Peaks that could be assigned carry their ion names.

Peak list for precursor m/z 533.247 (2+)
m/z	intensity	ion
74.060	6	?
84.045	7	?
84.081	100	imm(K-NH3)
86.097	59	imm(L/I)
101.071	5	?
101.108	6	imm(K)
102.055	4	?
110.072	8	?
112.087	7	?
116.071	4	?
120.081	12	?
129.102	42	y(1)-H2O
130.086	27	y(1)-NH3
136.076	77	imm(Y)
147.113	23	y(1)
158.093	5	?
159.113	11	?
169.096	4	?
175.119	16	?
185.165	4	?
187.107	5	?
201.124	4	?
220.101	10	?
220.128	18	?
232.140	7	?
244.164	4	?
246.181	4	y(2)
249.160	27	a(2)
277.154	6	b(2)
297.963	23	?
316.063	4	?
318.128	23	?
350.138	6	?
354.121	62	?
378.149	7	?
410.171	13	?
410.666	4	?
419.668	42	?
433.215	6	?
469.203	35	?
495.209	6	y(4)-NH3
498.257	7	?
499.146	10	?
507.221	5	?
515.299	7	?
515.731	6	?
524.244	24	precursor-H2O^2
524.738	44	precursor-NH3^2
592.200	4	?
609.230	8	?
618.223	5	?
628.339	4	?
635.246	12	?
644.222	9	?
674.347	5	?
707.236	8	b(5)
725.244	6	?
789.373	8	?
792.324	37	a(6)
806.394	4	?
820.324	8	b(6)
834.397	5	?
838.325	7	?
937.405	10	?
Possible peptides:
1. YINYDIVK and a calcium ion in place of two protons (+37.947 Da), position not fixed by the fragments	30%
Precursor neutral mass: 1064.479 Da

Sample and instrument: Organism of origin: Plasmodium falciparum 3D7. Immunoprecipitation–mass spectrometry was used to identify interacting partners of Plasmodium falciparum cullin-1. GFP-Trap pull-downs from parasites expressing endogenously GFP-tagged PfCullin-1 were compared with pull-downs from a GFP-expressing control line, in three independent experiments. Sample details: material: parasite lysate (asexual erythrocytic stages); genotype: PfCullin-1 GFP knock-in; treatment: GFP-Trap immunoprecipitation; time: asynchronous culture; medium: RPMI 1640-albumax with human erythrocytes; extract: GFP-Trap eluate, in-gel tryptic digest. Enzymatic digestion was performed using trypsin. Spectra from Q Exactive HF, fragmentation method HCD.